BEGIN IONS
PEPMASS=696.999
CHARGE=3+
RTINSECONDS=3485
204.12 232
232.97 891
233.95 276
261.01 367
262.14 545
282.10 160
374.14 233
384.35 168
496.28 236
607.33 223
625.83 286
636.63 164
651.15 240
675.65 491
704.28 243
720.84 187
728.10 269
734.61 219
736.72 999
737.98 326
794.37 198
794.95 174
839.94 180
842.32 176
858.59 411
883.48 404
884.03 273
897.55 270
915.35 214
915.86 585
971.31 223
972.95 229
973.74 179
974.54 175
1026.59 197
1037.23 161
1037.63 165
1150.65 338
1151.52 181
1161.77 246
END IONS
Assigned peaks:
y2 +DK	262.14
y9	1037.63
y10 +I	1150.65
y13++ +PSH	736.72
y14++ +D	794.37
y15++ +E	858.59
y16++ +L	915.35
y17++ +L	971.31
b2 +M[+15.9949]L	261.01
b3 +L	374.14
a2	232.97
y10 iso1	1151.52
Call: M[+15.9949]LLEDPSHIGM[+15.9949]ISLEEDK
Confidence in the match: high, 95%
Modified residues: oxidation on M1 and oxidation on M11; Share of listed intensity explained: 41%; Bonds covered: 8 of 17; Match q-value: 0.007; Neutral mass: 2087.975 Da

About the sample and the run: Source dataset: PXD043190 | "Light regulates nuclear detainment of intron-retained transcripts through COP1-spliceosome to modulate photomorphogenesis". organism=Arabidopsis thaliana. Recorded for this sample: genotype: DCS5 overexpression (YFP tag); treatment: immunoprecipitation bait DCS5 (YFP tag). The sample was digested using trypsin. Instrument: Orbitrap Fusion (fragmentation by HCD). MS2 resolution: low (0.5 m/z tolerance).